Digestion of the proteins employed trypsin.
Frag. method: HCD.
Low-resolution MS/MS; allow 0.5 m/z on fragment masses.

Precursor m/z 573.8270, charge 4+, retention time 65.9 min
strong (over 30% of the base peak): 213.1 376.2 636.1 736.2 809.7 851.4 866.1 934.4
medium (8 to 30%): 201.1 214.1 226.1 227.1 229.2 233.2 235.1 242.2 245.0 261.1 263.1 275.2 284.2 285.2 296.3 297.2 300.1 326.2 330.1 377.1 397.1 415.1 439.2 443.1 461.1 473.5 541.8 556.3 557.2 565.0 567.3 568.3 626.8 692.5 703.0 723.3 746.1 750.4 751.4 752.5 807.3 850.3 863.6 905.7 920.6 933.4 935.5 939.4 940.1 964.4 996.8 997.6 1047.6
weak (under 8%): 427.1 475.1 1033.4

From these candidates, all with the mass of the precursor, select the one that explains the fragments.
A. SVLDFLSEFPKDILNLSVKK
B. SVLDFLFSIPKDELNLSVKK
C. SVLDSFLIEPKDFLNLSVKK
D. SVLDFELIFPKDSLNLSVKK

Best fit: B
The matched b and y ions number 12 for A, 14 for B, 12 for C and 12 for D.

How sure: 99%
Peak assignments: 275.2: y(2); 300.1: b(3); 415.1: b(4); 461.1: y(4); 636.1: y(11)^2; 692.5: y(12)^2; 703.0: y(18)^3; 736.2: y(13)^2; 809.7: y(14)^2; 866.1: y(15)^2; 939.4: y(16)^2